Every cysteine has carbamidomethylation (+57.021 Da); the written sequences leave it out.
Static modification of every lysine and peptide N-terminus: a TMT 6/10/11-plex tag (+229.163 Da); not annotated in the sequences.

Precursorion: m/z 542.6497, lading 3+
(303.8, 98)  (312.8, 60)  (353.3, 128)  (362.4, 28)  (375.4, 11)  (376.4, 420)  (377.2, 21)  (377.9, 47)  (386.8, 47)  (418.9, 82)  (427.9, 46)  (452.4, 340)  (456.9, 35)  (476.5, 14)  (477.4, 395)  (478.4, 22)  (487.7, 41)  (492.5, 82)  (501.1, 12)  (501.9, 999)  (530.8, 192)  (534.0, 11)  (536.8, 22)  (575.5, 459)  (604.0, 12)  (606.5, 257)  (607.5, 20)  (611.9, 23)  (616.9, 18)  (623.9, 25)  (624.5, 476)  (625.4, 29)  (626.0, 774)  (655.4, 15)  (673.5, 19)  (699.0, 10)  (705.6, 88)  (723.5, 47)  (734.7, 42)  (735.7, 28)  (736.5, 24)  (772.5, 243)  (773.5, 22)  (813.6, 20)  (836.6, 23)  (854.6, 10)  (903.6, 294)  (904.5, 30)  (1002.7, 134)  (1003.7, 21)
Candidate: LNESVMVFTK, probability 0.99
Molecular formula: C68[13C]8H126N14[15N]2O20S | Precursor mass error: +0.5 ppm | Intensity explained: 86% | Bond coverage: 6 of 9 | Species: Homo sapiens | Neutral mass: 1624.927 Da
Assignments: 312.8: y3++ | 362.4: y4++ | 376.4: y1 | 377.2: y1 isotope | 377.9: b5-H2O++ | 386.8: b5++ | 418.9: y5-H2O++ | 427.9: y5++ | 452.4: b6++ | 477.4: y2 | 478.4: y2 isotope | 501.9: b7++ | 575.5: b8++ | 606.5: y3-H2O | 607.5: y3-H2O isotope | 624.5: y3 | 625.4: y3 isotope | 626.0: b9++ | 673.5: b4 | 705.6: y4-H2O | 723.5: y4 | 772.5: b5 | 773.5: b5 isotope | 836.6: y5-H2O | 854.6: y5 | 903.6: b6 | 904.5: b6 isotope | 1002.7: b7 | 1003.7: b7 isotope

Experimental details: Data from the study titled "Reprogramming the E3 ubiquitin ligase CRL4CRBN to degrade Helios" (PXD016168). Sample species: Homo sapiens. Experimental condition: run type: fraction series; strain: Jurkat; material: cells; health: T-cell acute lymphoblastic leukemia cell line; time: 4 hours; tmt channels: vehicle (DMSO) x3, ALV1 1 µM, ALV2 1 µM; fraction: 20. Protease used: trypsin. The spectra come from Orbitrap Fusion Lumos, and fragmentation was by CID. MS2 resolution: low (0.5 m/z tolerance).